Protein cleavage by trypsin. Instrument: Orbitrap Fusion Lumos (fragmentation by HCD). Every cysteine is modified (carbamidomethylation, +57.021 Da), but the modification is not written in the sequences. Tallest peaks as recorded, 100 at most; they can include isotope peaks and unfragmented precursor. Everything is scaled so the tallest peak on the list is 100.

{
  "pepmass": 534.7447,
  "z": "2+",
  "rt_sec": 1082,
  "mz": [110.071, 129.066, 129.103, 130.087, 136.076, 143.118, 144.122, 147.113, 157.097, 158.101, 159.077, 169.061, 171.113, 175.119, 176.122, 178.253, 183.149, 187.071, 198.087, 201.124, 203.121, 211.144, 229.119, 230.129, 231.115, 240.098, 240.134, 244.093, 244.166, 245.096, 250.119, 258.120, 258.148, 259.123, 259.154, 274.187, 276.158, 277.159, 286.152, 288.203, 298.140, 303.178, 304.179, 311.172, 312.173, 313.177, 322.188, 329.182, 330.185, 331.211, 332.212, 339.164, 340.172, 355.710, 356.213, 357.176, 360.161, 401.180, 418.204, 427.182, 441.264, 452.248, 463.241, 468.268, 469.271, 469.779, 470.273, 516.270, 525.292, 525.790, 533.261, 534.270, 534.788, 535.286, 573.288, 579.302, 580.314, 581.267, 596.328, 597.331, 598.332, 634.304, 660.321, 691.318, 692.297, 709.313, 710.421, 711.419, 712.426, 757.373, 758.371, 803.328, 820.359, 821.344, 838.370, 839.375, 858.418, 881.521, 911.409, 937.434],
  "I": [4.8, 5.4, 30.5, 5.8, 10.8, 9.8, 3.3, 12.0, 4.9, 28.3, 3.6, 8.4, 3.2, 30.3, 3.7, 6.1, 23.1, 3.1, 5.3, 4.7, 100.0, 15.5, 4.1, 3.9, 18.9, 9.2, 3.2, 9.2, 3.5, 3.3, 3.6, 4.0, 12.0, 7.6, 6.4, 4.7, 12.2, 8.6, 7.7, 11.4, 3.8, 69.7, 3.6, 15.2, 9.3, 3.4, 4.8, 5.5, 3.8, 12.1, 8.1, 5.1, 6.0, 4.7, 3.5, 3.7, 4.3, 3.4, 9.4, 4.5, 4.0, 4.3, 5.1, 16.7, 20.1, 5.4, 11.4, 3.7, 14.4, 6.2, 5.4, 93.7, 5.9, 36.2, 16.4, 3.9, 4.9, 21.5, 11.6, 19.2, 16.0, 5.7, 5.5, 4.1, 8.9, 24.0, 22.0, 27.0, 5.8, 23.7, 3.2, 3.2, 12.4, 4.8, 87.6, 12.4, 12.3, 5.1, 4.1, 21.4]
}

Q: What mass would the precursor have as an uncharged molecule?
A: From (m/z − 1.00728) × 2 we get 1067.475 Da.

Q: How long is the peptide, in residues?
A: The peptide is 8 residues long.

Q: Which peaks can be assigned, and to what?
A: 175.119 y1 +R, 303.178 y2 +Q, 418.204 y3 +D, 581.267 y4 +Y, 838.370 y6 +EQ, 937.434 y7 +V, 231.115 b2 +MV, 360.161 b3 +E, 286.152 y2-NH3, 401.180 y3-NH3, 691.318 y5-H2O, 692.297 y5-NH3, 820.359 y6-H2O, 821.344 y6-NH3, 203.121 a2, 201.124 internal VE-CO, 229.119 internal VE, 244.093 internal DQ, 339.164 internal VEQ-H2O, 357.176 internal VEQ, 136.076 immonium Y, 176.122 y1 M+1, 245.096 internal DQ M+1, 304.179 y2 M+1, 839.375 y6 M+1

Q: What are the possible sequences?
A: MVEQYDQR
Match confidence: 99%

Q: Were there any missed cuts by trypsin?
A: No site was missed.

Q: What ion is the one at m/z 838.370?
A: Ion: y6. m/z: 838.370. Corresponds to the last 6 residues (EQYDQR), charge 1+.